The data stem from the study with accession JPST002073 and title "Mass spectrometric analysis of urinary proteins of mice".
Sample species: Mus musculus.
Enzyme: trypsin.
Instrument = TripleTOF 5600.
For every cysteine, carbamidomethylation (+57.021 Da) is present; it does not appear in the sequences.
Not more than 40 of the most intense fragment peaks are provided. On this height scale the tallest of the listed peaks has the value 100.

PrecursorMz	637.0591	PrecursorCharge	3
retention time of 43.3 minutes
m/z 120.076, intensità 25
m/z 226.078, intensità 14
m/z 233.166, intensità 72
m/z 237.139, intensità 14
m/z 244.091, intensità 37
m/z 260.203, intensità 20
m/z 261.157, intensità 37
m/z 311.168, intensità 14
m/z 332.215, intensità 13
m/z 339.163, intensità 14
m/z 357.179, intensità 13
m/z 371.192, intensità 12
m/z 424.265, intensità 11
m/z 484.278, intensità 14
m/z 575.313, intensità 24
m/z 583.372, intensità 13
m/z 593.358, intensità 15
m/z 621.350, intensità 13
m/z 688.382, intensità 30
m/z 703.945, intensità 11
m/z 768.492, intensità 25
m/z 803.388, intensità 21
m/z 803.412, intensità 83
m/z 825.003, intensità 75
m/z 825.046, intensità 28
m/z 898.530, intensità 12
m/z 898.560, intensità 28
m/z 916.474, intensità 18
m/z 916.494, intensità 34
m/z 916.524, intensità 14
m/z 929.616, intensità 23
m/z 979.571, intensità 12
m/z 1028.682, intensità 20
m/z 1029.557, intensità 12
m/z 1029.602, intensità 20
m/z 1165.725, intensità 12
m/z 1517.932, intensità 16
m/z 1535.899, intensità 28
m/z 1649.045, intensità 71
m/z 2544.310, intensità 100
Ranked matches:
1) LFLEQIHVLEKSLVLK: 90%
Molecular formula: C91H153N21O23 | Explained intensity: 32% | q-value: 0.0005 | Residues the ladder does not order: Q5-I6, L9-K16
Marked peaks:
233.166 → a2
261.157 → b2
371.192 → int(LEQ)
484.278 → int(LEQI)
583.372 → y10++
703.945 → y12++
825.003 → y14++
898.530 → y15++
929.616 → y8
1028.682 → y9
1165.725 → y10
1517.932 → y13-H2O
1535.899 → y13